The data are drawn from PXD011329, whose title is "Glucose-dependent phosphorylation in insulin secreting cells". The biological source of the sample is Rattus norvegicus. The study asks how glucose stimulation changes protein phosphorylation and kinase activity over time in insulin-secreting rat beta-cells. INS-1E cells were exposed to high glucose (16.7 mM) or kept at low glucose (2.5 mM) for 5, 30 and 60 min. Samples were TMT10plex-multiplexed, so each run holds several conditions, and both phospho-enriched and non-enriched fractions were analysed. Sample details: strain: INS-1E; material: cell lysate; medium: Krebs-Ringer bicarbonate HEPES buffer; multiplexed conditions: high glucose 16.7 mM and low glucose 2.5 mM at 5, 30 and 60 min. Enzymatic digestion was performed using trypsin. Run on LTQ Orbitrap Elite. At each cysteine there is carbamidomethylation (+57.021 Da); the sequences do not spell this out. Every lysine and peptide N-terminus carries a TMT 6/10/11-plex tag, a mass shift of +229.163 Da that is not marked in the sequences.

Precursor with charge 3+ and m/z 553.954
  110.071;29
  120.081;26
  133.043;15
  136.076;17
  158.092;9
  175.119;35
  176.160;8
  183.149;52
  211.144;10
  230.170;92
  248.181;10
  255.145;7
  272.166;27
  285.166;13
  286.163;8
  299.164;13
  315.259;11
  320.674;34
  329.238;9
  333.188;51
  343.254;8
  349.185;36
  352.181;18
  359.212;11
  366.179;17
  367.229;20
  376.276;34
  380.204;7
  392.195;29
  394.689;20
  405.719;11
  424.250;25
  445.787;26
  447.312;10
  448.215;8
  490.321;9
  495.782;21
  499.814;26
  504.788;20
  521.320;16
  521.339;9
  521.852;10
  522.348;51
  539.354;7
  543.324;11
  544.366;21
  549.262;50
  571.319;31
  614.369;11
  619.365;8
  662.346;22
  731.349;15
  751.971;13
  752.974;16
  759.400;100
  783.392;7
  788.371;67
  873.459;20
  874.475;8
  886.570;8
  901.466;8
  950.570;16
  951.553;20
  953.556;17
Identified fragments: 175.119 -> y1; 333.188 -> y3; 448.215 -> y4; 549.262 -> y5; 662.346 -> y6; 759.400 -> y7; 380.204 -> y7(2+); 367.229 -> b1; 424.250 -> b2; 571.319 -> b3; 286.163 -> b3(2+); 731.349 -> b4; 366.179 -> b4(2+); 788.371 -> b5; 394.689 -> b5(2+); 158.092 -> y1-NH3; 543.324 -> a3; 183.149 -> internal IP-CO; 211.144 -> internal IP; 110.071 -> imm H; 120.081 -> imm F; 133.043 -> imm C(cam); 230.170 -> whole tag
Possible peptides:
- HGFCGIPITDTGR | 99%
Modified residues: only the fixed ones; Monoisotopic mass: 1658.8402 Da; Explained intensity: 52%; Protein match: Inosine-5'-monophosphate dehydrogenase 2 (Impdh2, E9PU28); Residues: 137-149; Organism: Rattus norvegicus; Observed mass: 1658.840 Da; Order taken from the database: T11-G12